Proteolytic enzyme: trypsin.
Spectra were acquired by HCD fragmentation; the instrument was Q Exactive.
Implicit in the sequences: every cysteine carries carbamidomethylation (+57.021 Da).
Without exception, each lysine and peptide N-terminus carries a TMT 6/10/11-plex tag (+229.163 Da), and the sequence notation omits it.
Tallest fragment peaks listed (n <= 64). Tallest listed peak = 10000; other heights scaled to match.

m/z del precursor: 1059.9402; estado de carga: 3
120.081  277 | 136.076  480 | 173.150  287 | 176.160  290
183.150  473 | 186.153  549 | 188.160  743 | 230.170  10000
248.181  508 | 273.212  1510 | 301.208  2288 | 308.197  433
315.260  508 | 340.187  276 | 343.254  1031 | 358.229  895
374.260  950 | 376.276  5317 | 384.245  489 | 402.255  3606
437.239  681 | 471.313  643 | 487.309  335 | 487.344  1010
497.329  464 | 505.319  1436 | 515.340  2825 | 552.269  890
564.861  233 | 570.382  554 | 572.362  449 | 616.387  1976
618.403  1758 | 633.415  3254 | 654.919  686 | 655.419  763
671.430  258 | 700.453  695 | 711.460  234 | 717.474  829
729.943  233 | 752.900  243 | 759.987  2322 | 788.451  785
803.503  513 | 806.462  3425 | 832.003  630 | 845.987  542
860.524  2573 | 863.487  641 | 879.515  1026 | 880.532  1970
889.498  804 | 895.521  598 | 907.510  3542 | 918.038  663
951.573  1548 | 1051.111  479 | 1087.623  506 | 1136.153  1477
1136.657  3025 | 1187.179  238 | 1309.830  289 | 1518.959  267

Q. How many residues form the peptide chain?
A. The peptide has 23 residues.

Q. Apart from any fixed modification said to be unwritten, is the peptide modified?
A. Yes. Mods: oxidation to kynurenine on W5.

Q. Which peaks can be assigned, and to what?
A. 376.276 y_1, 505.319 y_2, 618.403 y_3, 717.474 y_4, 880.532 y_5, 951.573 y_6, 654.919 y_7++, 711.460 y_8++, 1518.959 y_9, 759.987 y_9++, 803.503 y_10++, 860.524 y_12++, 918.038 y_13++, 1087.623 y_16++, 1136.153 y_17++, 301.208 b_1, 402.255 b_2, 515.340 b_3, 616.387 b_4, 806.462 b_5, 907.510 b_6, 487.309 y_2-H2O, 384.245 b_2-H2O, 497.329 b_3-H2O, 788.451 b_5-H2O, 889.498 b_6-H2O, 273.212 a_1, 374.260 a_2, 487.344 a_3, 879.515 a_6, 308.197 PPL internal, 340.187 PLE internal, 437.239 PPLE internal, 552.269 PPLED internal, 136.076 Imm-Y, 230.170 intact tag, 655.419 y_7++ iso1, 1136.657 y_17++ iso1

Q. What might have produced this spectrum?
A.
  ATLTW(kyn)TPPLEDGGSPIKAYVLEK [90%]

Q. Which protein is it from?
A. Titin (Ttn, A2ASS6), residues 22278 to 22300.

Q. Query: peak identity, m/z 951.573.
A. m/z 951.573 is y_6: the last 6 residues (AYVLEK), charge 1+.